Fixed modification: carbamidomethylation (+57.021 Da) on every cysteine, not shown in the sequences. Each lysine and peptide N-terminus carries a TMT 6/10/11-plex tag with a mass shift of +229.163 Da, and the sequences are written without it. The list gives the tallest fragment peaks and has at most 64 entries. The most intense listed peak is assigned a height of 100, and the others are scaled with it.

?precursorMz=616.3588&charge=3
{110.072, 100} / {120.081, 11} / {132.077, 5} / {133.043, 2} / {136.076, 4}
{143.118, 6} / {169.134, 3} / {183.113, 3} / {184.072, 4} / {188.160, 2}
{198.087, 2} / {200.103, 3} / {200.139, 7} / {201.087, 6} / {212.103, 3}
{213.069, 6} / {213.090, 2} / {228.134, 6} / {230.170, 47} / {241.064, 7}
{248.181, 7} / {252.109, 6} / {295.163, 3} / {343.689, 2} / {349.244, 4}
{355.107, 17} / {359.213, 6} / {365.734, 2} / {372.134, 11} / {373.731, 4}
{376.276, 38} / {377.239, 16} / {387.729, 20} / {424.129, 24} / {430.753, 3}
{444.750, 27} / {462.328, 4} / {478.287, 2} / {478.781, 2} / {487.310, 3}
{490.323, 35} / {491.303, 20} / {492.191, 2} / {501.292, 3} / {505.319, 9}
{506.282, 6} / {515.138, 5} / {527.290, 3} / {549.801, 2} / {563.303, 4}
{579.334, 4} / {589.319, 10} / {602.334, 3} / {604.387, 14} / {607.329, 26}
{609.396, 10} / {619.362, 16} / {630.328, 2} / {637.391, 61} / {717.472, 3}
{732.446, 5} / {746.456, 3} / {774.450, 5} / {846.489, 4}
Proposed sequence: FLFHNLNINEK - near certain
Modified residues: only the fixed ones
Chemical formula: C81[13C]8H137N19[15N]2O21
Share of listed intensity explained: 65%
Bond coverage: 10 of 10
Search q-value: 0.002
Taxon: Plasmodium falciparum
Observed mass: 1846.055 Da
Order not shown by the fragments: none
Annotated peaks: 110.072 = Imm-H | 120.081 = Imm-F | 200.139 = int NL-CO | 228.134 = int NL | 230.170 = tag ion | 252.109 = int HN | 349.244 = a1 | 376.276 = y1 | 377.239 = b1 | 387.729 = b4++ | 444.750 = b5++ | 462.328 = a2 | 487.310 = y2-H2O | 490.323 = b2 | 501.292 = b6++ | 505.319 = y2 | 549.801 = b7-NH3++ | 602.334 = y3-NH3 | 609.396 = a3 | 619.362 = y3 | 637.391 = b3 | 732.446 = y4 | 746.456 = a4 | 774.450 = b4 | 846.489 = y5

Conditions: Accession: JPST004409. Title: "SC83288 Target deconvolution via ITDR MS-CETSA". The sample is from Plasmodium falciparum. The sample: run type: fraction series; material: live cells; treatment: SC83288 dose series and vehicle (DMSO); thermal challenge temperature: 37 °C; TMT channels: 10-point SC83288 concentration range and DMSO; fraction: 8. Digestion of the proteins employed trypsin. Instrument = Q Exactive; fragmentation = HCD.